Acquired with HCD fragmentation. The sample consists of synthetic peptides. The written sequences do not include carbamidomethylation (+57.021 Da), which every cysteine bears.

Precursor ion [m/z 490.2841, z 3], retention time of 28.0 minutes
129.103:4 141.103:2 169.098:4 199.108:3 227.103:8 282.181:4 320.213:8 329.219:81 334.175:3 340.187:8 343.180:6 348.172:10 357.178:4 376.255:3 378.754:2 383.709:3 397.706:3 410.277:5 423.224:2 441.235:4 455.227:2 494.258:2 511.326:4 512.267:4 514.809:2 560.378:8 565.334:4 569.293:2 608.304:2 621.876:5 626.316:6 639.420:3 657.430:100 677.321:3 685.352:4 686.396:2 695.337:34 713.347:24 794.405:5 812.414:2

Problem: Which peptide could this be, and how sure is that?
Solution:
1. PEITAGGSVPALKTK, high

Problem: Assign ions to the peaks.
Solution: 657.430 -> y6; 329.219 -> y6++; 695.337 -> b8-H2O; 713.347 -> b8; 560.378 -> y5; 227.103 -> b2; 320.213 -> y6-H2O++; 340.187 -> b3; 626.316 -> b7; 794.405 -> b9-H2O; 410.277 -> int(PALK); 621.876 -> y13++; 512.267 -> b5; 169.098 -> int(PA); 129.103 -> y1-H2O; 565.334 -> y12++; 282.181 -> int(PAL); 685.352 -> a8; 511.326 -> int(PALKT); 441.235 -> b4; 639.420 -> y6-H2O; 199.108 -> a2; 376.255 -> y3; 608.304 -> b7-H2O; 378.754 -> y7++; 686.396 -> y14++; 812.414 -> b9; 514.809 -> y11++; 141.103 -> int(PA-CO); 423.224 -> b4-H2O; 494.258 -> b5-H2O; 569.293 -> b6